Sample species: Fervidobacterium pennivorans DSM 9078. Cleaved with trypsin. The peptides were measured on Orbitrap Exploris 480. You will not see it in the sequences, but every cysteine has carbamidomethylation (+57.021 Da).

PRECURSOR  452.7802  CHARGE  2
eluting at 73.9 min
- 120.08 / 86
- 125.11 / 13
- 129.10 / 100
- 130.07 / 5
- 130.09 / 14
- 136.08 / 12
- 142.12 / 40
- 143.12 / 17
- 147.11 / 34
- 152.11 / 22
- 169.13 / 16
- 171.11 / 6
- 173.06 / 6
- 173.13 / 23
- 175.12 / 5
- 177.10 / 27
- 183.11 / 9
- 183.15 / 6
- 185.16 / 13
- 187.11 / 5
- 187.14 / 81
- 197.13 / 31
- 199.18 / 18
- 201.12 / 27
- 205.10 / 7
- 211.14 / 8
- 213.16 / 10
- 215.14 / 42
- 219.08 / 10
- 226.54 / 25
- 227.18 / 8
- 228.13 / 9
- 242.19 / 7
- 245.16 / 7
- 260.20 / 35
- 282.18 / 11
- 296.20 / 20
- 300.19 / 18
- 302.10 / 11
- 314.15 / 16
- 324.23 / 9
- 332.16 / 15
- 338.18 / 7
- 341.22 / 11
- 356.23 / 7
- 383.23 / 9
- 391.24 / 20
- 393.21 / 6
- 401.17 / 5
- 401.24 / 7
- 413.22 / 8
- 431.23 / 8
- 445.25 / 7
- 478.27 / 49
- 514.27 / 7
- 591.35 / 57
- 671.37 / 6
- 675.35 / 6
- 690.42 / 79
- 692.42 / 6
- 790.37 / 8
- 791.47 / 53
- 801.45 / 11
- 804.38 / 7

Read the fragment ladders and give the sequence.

For the precursor at m/z 452.7802 in charge state 2+, the neutral mass is 903.546 Da.

y series, C-terminal end first, starting from the mass of water plus a proton (19.018):
y1 147.11: +128.09 = K
y2 260.20: +113.09 = L/I
y3 391.24: +131.04 = M
y4 478.27: +87.03 = S
y5 591.35: +113.08 = L/I
y6 690.42: +99.07 = V
y7 791.47: +101.05 = T
MH+ - last y ion: 113.08 = L/I

The matched peptide reads LTVLSMLK and has a calculated mass of 903.546 Da. Note that the steps do not separate L from I.

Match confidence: 0.99
Ions assigned:
| m/z | ion |
|---|---|
| 129.10 | y1-H2O |
| 130.09 | y1-NH3 |
| 147.11 | y1 |
| 173.13 | int TV-CO |
| 183.11 | int TV-H2O |
| 185.16 | int VL-CO |
| 187.14 | a2 |
| 197.13 | b2-H2O |
| 201.12 | int TV |
| 213.16 | int VL |
| 215.14 | b2 |
| 219.08 | int SM |
| 242.19 | y2-H2O |
| 260.20 | y2 |
| 282.18 | int VLS-H2O |
| 296.20 | b3-H2O |
| 300.19 | int VLS |
| 314.15 | int LSM-H2O |
| 332.16 | int LSM |
| 391.24 | y3 |
| 401.24 | int TVLS |
| 431.23 | int VLSM |
| 478.27 | y4 |
| 591.35 | y5 |
| 690.42 | y6 |
| 791.47 | y7 |